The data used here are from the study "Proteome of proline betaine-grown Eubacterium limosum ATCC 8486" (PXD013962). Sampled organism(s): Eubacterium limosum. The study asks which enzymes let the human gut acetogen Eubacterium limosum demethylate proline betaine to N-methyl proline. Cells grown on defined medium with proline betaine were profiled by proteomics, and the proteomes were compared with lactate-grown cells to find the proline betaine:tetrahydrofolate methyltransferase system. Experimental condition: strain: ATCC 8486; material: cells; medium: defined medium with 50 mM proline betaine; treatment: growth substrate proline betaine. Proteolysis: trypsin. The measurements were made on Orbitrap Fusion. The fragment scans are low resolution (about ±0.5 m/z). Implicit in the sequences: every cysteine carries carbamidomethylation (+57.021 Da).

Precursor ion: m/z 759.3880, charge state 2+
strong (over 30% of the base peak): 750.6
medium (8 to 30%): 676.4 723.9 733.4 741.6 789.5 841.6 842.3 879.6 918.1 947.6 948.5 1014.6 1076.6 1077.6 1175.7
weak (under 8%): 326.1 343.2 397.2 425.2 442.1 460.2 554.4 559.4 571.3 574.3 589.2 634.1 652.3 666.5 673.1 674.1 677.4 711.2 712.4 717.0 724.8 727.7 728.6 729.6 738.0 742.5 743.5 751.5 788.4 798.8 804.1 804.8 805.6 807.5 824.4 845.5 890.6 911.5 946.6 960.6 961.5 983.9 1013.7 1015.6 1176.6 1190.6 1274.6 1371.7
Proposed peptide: QDVVEGTISELAEK
Match probability: 0.99
Other possibilities: none
Formula: C64H108N16O26
Monoisotopic mass: 1516.7621 Da
Explained intensity: 53%
Backbone bonds with an ion: 10 of 13
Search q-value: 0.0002
Precursor neutral mass: 1516.761 Da
Order not shown by the fragments: Q1-D2, L11-E13
Interpreted peaks: precursor-H2O²⁺ = 750.6, y9 = 947.6, y10 = 1076.6, y11 = 1175.7, y6 = 676.4, y7 = 789.5, y10 13C = 1077.6, y9 13C = 948.5, y11 13C = 1176.6, b3 = 343.2, b7-NH3 = 712.4, y6 13C = 677.4, y12 = 1274.6, b8-H2O = 824.4, b5 = 571.3, b4-NH3 = 425.2, y8 = 890.6, b13 = 1371.7, y5 = 589.2, y4 = 460.2, b3-NH3 = 326.1, b9-H2O = 911.5, b5-NH3 = 554.4